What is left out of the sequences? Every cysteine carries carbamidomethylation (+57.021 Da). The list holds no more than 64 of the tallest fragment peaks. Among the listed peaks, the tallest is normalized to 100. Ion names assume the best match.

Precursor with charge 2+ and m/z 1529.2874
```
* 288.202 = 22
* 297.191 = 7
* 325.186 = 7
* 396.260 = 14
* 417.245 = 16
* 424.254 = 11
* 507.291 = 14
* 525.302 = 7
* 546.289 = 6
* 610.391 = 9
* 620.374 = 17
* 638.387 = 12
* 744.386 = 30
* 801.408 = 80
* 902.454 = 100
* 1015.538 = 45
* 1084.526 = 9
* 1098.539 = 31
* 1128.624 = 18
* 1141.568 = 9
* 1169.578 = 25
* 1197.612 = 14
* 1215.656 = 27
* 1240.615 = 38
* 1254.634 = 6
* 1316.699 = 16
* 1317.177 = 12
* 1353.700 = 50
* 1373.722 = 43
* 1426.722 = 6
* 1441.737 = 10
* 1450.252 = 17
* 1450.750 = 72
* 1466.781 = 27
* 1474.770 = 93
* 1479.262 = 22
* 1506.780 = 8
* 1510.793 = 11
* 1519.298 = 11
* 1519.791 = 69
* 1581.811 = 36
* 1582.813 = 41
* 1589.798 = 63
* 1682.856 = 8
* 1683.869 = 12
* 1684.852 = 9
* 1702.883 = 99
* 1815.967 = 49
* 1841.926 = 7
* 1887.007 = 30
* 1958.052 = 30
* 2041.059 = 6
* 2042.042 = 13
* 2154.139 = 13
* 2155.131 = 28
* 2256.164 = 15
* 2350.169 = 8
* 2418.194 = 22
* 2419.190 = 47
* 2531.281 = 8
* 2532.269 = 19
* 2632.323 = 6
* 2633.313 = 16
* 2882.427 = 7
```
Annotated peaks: y2 at 288.202 | y3 at 417.245 | y4 at 546.289 | y6 at 744.386 | y7 at 801.408 | y8 at 902.454 | y9 at 1015.538 | y10 at 1128.624 | y11 at 1215.656 | y12 at 1316.699 | y13 at 1373.722 | y14 at 1474.770 | y15 at 1589.798 | y16 at 1702.883 | y17 at 1815.967 | y18 at 1887.007 | y19 at 1958.052 | b14-H2O at 1450.750 | b24-NH3++ at 1197.612
Likeliest peptide: (ac)-PGLTLCAKGCAAILDTGTSLITGPTEEIR (confidence 0.75) / PGLTLCAK(ac)GCAAILDTGTSLITGPTEEIR (confidence 0.20)
Observed mass: 3056.560 Da

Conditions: Sample species: Homo sapiens. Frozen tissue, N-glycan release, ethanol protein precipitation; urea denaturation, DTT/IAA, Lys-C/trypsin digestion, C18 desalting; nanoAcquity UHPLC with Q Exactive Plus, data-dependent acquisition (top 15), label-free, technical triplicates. Recorded for this sample: material: lung tissue; clinical group: lung adenocarcinoma tumor; method: nanoLC-MS/MS, Q Exactive Plus, data-dependent, label-free. Fragmentation: HCD.